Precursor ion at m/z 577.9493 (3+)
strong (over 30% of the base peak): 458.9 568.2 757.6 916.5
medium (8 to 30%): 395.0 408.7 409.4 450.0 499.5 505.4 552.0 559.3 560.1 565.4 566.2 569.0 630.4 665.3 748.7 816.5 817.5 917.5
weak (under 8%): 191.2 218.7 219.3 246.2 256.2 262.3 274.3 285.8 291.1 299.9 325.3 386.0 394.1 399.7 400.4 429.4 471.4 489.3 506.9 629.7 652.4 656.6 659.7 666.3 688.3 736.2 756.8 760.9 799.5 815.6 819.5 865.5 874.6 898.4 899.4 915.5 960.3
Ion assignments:
y4 489.3
y7 819.5
y8 916.5
y8++ 458.9
y9++ 552.0
y11++ 652.4
y13++ 757.6
b2 219.3
b4 429.4
b6 630.4
b7 816.5
b7++ 408.7
y4-H2O 471.4
y8-H2O++ 450.0
y13-H2O++ 748.7
a2 191.2
b7 13C 817.5
y8 13C 917.5
Call: FAPINSWPDNTNLDK - 99%
Chemical formula: C78H114N20O25
Explained intensity: 57%
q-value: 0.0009
From protein: Catalase-peroxidase (katG, B1XK45)
Neutral mass: 1730.826 Da
Residues the ladder does not order: F1-A2, P3-I4, N5-S6, D9-T11, N12-K15

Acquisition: The study's record names Synechococcus sp. and Picosynechococcus sp. PCC 7002. Conditions of this sample: strain: PCC 7002; material: cells; medium: A+ medium, 37 °C, continuous light; treatment: biotin-phenol 2.5 mM 30 min then H2O2 10 mM 1 min (APEX2 labelling); extract: streptavidin enrichment of biotinylated proteins, on-bead trypsin digest. Enzymatic digestion was performed using trypsin. The measurements were made on Q Exactive HF-X. MS2 resolution: low (0.5 m/z tolerance).